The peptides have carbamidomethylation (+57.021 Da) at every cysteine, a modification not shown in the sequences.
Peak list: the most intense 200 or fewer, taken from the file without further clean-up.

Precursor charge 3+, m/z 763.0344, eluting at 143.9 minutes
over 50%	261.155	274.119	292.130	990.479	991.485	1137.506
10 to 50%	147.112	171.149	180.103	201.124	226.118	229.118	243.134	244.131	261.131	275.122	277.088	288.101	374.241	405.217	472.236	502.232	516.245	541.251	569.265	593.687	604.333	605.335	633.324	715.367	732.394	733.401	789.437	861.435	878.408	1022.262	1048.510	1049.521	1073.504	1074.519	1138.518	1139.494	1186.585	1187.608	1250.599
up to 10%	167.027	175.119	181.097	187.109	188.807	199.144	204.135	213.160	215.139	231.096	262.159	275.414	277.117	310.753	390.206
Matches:
#1 GSFLEVVSSMLM(ox)EEQTELNK: very strong, 99%
Molecular formula: C97H159N23O36S2
Intensity explained: 74%
Bonds covered: 12 of 19
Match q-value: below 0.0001
Organism: Bdellovibrio bacteriovorus
Residues whose order the peaks leave open: G1-F3, E5-V6, S8-M10, E14-Q15, T16-E17
Annotated peaks:
mz,ion
147.112,y1
171.149,internal VV-CO
187.109,internal VS
199.144,internal VV
201.124,internal EV-CO
215.139,internal LE-CO
229.118,internal EV
243.134,internal LE
244.131,y2-NH3
261.155,y2
262.159,y2 M+1
274.119,b3-H2O
275.122,b3-H2O M+1
277.088,internal M(ox)E
292.130,b3
374.241,y3
390.206,internal FLE
405.217,b4
516.245,b5-H2O
569.265,y9²⁺
604.333,y5
605.335,a6
633.324,b6
715.367,y6-NH3
732.394,b7
733.401,b7 M+1
861.435,y7
990.479,y8
991.485,y8 M+1
1137.506,y9
1138.518,y9 M+1
1250.599,y10

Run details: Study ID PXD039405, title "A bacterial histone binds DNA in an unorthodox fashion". Recorded for this sample: organism: Bdellovibrio bacteriovorus; material: cells; extract: whole cell extract; method: Q Exactive, HCD, 120 min gradient. The protein sample was treated with trypsin for digestion. The peptide ions were fragmented by HCD.